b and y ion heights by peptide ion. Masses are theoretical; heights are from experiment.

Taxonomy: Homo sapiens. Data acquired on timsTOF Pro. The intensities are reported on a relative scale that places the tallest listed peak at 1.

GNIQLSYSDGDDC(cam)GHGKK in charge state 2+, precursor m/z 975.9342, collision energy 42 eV
285.156(0.600) <b3>
332.229(0.375) <y3>
413.214(1.000) <b4>
469.288(0.475) <y4>
526.298(0.550) <b5>
526.310(0.450) <y5>
613.330(0.612) <b6>
686.340(0.438) <y6>
776.394(0.125) <b7>
801.367(0.150) <y7>
973.416(0.638) <y9>
978.453(0.737) <b9>
1088.443(0.438) <y10>
1175.475(0.137) <y11>
1338.538(0.275) <y12>
1425.570(0.137) <y13>

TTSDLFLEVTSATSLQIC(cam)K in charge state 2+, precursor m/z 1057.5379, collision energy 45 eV
307.143(0.793) <y2>
405.162(0.767) <b4>
420.228(0.327) <y3>
518.246(0.460) <b5>
548.286(0.813) <y4>
661.370(0.247) <y5>
665.314(1.000) <b6>
748.402(0.387) <y6>
778.398(0.340) <b7>
849.450(0.133) <y7>
907.441(0.260) <b8>
920.487(0.313) <y8>
1006.509(0.380) <b9>
1007.519(0.473) <y9>
1107.557(0.460) <b10>
1108.567(0.680) <y10>
1194.589(0.073) <b11>
1207.635(0.220) <y11>
1336.678(0.167) <y12>
1366.674(0.300) <b13>
1596.830(0.227) <y14>

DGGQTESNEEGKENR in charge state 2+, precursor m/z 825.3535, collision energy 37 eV
289.162(0.402) <y2>
358.136(0.504) <b4>
418.204(0.496) <y3>
459.183(0.658) <b5>
546.299(0.487) <y4>
588.226(0.479) <b6>
603.321(0.641) <y5>
675.258(0.786) <b7>
732.363(0.709) <y6>
789.301(0.461) <b8>
861.406(0.479) <y7>
918.344(0.350) <b9>
975.449(1.000) <y8>
1047.386(0.333) <b10>
1062.481(0.470) <y9>
1191.524(0.316) <y10>
1292.571(0.350) <y11>
1361.545(0.273) <b13>
1475.588(0.094) <b14>

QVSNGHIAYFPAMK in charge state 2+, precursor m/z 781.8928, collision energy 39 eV
315.166(0.279) <b3>
446.243(0.835) <y4>
486.231(0.519) <b5>
593.312(1.000) <y5>
623.290(0.722) <b6>
756.375(0.684) <y6>
807.411(0.430) <b8>
827.412(0.253) <y7>
1077.555(0.127) <y9>
1248.619(0.494) <y11>